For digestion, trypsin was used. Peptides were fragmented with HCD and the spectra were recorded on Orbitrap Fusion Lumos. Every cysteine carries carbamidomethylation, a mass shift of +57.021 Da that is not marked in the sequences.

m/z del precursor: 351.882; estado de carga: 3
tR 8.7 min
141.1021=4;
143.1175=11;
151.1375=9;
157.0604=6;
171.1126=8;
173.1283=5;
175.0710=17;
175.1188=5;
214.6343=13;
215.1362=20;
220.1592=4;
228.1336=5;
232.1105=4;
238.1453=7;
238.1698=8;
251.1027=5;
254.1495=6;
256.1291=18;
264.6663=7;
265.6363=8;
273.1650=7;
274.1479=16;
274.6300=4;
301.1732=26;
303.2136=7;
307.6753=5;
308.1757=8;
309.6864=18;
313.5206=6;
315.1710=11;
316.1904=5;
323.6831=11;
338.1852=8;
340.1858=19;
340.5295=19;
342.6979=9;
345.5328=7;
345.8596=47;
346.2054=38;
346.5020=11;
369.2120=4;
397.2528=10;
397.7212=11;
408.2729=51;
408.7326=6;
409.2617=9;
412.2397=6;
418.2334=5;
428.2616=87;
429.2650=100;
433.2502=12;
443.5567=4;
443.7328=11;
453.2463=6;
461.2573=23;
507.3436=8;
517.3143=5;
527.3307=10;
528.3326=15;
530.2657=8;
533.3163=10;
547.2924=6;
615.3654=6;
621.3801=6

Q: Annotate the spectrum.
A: y1 at 151.1375; y2 at 238.1698; y4 at 408.2729; y5 at 507.3436; y6 at 621.3801; y8^2 at 461.2573; b3 at 433.2502; b4 at 547.2924; b4^2 at 274.1479; b5^2 at 323.6831; b7^2 at 408.7326; y2-18 at 220.1592; b4-17 at 530.2657; b4-17^2 at 265.6363; b5-17^2 at 315.1710; b8-17^2 at 443.7328; precursor-17^3 at 346.2054

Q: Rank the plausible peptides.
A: K(+4)YHNVGLSK(+4) (0.98)

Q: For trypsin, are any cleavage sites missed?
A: Zero missed sites.

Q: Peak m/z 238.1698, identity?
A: For m/z 238.1698, the assignment is y2: the last 2 residues (SK), charge 1+.